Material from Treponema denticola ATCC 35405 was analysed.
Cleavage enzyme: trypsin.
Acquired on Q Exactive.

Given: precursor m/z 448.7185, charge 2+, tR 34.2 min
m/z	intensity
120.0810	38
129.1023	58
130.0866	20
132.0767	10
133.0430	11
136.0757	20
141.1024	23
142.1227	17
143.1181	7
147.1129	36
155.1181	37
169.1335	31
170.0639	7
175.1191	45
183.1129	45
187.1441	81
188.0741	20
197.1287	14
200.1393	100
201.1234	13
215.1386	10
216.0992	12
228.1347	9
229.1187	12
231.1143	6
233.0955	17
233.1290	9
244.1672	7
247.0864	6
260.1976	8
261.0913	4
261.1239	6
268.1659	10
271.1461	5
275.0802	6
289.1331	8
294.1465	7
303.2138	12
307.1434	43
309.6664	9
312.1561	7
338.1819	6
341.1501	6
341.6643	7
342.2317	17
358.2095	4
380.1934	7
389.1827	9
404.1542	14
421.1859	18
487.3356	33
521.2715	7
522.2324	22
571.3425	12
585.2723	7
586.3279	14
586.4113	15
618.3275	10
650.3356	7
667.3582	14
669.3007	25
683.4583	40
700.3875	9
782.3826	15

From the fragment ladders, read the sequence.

The neutral mass is 895.422 Da for the 2+ precursor at m/z 448.7185.

y ladder, read from the C-terminal end, beginning with water plus a proton (19.018):
y1 147.1129: +128.0951 = K
y2 307.1434: +160.0305 = C(+57.02)
y3 421.1859: +114.0425 = N
y4 522.2324: +101.0465 = T
y5 669.3007: +147.0683 = F
y6 782.3826: +113.0819 = L/I
Last y ion to whole peptide (MH+): 114.05 = N

The spectrum matches NIFTNC(cam)K, whose calculated mass is 895.422 Da. Telling L from I takes more than these masses.

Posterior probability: 99%
Annotation: 147.1129: y1; 307.1434: y2; 421.1859: y3; 522.2324: y4; 669.3007: y5; 782.3826: y6; 228.1347: b2; 129.1023: y1-H2O; 130.0866: y1-NH3; 289.1331: y2-H2O; 404.1542: y3-NH3; 200.1393: a2; 120.0810: Imm-F; 133.0430: Imm-C(cam)